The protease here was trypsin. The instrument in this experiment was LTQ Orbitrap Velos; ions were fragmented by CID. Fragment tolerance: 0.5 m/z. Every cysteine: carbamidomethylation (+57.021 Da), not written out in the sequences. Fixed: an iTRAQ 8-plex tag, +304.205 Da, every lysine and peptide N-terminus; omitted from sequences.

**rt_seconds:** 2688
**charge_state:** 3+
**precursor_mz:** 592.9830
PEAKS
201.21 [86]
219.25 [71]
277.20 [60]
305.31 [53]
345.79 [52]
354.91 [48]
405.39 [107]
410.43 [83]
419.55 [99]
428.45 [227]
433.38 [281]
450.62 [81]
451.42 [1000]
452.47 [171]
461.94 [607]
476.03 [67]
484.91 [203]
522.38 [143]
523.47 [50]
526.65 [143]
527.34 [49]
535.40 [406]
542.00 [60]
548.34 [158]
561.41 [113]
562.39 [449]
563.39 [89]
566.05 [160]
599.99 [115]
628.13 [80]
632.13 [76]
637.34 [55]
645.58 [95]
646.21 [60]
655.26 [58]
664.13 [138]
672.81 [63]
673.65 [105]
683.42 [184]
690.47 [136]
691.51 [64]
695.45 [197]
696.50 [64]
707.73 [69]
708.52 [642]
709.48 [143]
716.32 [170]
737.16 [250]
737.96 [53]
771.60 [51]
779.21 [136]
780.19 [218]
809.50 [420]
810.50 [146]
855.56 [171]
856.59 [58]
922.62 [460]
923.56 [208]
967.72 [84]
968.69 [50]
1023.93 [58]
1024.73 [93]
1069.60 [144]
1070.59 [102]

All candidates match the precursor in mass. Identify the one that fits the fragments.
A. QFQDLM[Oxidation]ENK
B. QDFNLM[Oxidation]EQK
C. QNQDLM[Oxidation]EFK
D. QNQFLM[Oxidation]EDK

Answer: B

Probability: 0.99
Annotation: 451.42: y1, 708.52: y3, 461.94: b5++, 922.62: b5, 809.50: b4, 535.40: b6++, 433.38: b1, 428.45: y4++, 923.56: b5 iso1, 484.91: y5++, 695.45: b3, 452.47: y1 iso1, 855.56: y4, 548.34: b2, 810.50: b4 iso1, 1069.60: b6, 709.48: y3 iso1, 664.13: b8++ or y8-H2O++, 690.47: y3-H2O, 599.99: b7++, 561.41: y2-H2O, 405.39: a1 or b4++, 1070.59: b6 iso1, 476.03: y5-H2O++, 696.50: b3 iso1, 672.81: y8++, 542.00: y6++, 856.59: y4 iso1, 354.91: y3++